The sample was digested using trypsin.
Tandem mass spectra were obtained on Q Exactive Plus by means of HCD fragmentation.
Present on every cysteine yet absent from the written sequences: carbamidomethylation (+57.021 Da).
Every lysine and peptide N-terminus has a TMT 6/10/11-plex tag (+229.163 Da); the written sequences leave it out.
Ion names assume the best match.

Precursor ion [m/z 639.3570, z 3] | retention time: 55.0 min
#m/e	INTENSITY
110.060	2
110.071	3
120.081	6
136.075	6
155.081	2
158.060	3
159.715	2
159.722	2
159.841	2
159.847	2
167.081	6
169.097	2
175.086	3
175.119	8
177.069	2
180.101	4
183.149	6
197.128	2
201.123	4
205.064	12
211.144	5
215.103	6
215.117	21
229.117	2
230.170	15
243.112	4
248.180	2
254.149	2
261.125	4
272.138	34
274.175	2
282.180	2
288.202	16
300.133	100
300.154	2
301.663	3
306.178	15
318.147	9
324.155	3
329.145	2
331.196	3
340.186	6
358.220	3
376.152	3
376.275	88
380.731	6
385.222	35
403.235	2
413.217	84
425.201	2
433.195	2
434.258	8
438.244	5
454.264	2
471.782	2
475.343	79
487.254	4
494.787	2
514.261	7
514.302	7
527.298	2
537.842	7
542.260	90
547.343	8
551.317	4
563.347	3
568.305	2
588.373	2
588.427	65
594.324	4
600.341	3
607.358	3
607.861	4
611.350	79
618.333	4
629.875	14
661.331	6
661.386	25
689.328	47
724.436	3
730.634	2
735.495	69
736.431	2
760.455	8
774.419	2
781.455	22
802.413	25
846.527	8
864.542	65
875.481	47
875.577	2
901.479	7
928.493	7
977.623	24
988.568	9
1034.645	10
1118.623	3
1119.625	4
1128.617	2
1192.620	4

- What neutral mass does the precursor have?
  In daltons, 1915.049, from (m/z − 1.00728) × 3.

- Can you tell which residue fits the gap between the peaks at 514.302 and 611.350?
  They sit 97.048 apart, and that matches proline (P) (residue mass 97.053).

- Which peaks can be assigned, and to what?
  175.12 -> y1 +R, 288.20 -> y2 +L, 514.30 -> y4 +PE, 611.35 -> y5 +P, 306.18 -> y5++, 724.44 -> y6 +L, 781.46 -> y7 +G, 928.49 -> y8 +M(+15.99), 434.26 -> b2 +GF, 547.34 -> b3 +L, 661.39 -> b4 +N, 760.46 -> b5 +V, 875.48 -> b6 +D, 988.57 -> b7 +I, 1192.62 -> b9 +M(+15.99)G, 594.32 -> y5-NH3, 1128.62 -> b9-CH4SO, 318.15 -> int IM(+15.99)G, 324.16 -> int PPE, 329.15 -> int NVD, 340.19 -> int PEL, 376.15 -> int DIM(+15.99), 120.08 -> imm F, 230.17 -> tag ion

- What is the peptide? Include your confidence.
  {"GFLNVDIM(+15.99)GLPPELR": "confident, 99%"}